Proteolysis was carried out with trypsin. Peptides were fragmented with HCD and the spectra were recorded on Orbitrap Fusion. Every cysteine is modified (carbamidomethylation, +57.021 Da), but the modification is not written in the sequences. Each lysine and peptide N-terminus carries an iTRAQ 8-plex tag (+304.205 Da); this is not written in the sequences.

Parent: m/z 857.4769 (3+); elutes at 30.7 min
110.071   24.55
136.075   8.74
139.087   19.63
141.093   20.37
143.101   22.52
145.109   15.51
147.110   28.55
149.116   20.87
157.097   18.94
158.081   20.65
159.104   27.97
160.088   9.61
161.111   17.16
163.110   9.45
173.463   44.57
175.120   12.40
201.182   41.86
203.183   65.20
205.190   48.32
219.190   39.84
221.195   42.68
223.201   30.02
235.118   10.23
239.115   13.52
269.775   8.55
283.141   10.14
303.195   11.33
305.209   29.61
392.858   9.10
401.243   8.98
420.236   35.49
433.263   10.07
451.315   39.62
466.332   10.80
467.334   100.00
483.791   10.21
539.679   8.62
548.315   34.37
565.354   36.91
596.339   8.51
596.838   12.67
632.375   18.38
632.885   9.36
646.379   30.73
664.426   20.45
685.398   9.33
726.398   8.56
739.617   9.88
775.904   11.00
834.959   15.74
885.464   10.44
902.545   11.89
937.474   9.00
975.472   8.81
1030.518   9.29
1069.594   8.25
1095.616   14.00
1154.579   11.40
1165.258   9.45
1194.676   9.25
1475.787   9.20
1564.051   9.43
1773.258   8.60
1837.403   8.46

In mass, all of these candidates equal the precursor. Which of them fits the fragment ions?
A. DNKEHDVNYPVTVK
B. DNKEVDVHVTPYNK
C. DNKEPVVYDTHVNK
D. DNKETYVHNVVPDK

DNKEPVVYDTHVNK, option C.

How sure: 0.99
Assignments:
y1 451.315
y2 565.354
b1 420.236
b4²⁺ 548.315
b6²⁺ 646.379
whole tag 305.209
imm H 110.071
y3 664.426
b9²⁺ 834.959
b4 1095.616
b5²⁺ 596.838
y5 902.545
b10²⁺ 885.464
b3²⁺ 483.791
y10 1475.787
y4²⁺ 401.243
imm Y 136.075